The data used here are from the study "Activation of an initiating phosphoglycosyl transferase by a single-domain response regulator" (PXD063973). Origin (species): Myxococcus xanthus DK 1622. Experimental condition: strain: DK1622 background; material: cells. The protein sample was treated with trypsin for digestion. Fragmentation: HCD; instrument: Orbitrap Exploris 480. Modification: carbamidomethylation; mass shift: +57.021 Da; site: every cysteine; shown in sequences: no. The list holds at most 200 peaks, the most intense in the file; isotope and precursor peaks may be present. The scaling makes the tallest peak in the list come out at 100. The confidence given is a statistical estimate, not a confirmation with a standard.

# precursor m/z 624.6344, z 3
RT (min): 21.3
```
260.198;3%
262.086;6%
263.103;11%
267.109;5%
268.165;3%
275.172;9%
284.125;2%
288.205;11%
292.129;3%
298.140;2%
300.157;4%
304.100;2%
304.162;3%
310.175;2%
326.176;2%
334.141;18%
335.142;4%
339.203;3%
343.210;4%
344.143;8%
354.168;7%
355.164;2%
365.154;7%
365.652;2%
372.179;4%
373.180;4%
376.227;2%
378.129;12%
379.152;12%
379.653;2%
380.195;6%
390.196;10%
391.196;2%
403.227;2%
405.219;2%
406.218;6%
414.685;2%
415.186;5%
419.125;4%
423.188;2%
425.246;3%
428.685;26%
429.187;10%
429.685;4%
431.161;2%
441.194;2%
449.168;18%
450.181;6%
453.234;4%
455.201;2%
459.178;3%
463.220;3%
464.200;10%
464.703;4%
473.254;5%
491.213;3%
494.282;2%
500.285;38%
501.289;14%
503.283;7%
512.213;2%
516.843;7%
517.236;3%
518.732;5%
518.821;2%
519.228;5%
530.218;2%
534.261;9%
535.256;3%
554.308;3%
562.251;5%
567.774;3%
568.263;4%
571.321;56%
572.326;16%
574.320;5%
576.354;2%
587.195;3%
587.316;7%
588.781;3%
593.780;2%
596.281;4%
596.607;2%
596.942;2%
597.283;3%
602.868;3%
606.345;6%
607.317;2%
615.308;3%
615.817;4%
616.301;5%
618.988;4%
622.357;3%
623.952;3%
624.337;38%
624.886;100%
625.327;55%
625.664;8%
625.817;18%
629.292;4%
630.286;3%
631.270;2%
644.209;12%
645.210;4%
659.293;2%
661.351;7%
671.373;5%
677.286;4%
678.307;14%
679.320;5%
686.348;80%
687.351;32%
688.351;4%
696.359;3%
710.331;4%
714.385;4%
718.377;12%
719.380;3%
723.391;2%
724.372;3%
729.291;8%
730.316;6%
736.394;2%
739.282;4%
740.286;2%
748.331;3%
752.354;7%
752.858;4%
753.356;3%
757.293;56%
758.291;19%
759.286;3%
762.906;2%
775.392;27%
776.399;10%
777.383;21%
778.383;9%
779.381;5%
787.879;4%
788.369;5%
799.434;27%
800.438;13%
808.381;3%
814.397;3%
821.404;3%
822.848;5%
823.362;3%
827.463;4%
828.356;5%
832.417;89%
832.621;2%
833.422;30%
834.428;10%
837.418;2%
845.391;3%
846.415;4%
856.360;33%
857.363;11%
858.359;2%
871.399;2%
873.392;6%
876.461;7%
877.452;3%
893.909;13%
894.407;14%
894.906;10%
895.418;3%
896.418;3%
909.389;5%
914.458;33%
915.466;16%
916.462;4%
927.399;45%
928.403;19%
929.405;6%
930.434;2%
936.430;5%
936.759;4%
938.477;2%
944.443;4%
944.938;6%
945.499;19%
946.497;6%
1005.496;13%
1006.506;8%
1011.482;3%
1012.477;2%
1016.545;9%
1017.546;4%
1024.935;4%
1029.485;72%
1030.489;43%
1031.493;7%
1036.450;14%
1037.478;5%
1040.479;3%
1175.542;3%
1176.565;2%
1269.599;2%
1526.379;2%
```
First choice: SHSCDGIVALGGGSALDAGK
Estimated confidence: almost certain, 99%
Modified residues: only the fixed ones
Molecular formula: C76H126N24O29S
Theoretical neutral mass: 1870.8843 Da
Mass error: -1.6 ppm
Matched intensity: 30%
Backbone bonds with an ion: 12 of 19
Species: Myxococcus xanthus
Observed mass: 1870.881 Da
Labelled peaks: 275.172 -> y3 | 300.157 -> internal ALD | 379.152 -> b7^2+ | 379.653 -> b7^2+ isotope | 390.196 -> y4 | 391.196 -> y4 isotope | 428.685 -> b8^2+ | 429.187 -> b8^2+ isotope | 429.685 -> b8^2+ 2nd isotope | 455.201 -> b9-18^2+ | 464.200 -> b9^2+ | 464.703 -> b9^2+ isotope | 473.254 -> y11^2+ | 503.283 -> y5 | 574.320 -> y6 | 644.209 -> b6 | 645.210 -> b6 isotope | 661.351 -> y7 | 718.377 -> y8 | 719.380 -> y8 isotope | 739.282 -> b7-18 | 740.286 -> b7-18 isotope | 757.293 -> b7 | 758.291 -> b7 isotope | 775.392 -> y9 | 776.399 -> y9 isotope | 814.397 -> y10-18 | 832.417 -> y10 | 833.422 -> y10 isotope | 834.428 -> y10 2nd isotope | 856.360 -> b8 | 857.363 -> b8 isotope | 858.359 -> b8 2nd isotope | 909.389 -> b9-18 | 927.399 -> b9 | 928.403 -> b9 isotope | 929.405 -> b9 2nd isotope | 945.499 -> y11 | 946.497 -> y11 isotope | 1016.545 -> y12 | 1017.546 -> y12 isotope | 1040.479 -> b10
Further peaks fit a co-eluting peptide: AFDDLDAPVER/2 at m/z 624.30, with 304.162 -> y2 | 334.141 -> b3 | 403.227 -> y3 | 449.168 -> b4 | 500.285 -> y4 | 562.251 -> b5 | 571.321 -> y5 | 686.348 -> y6 | 799.434 -> y7 | 914.458 -> y8 | 1029.485 -> y9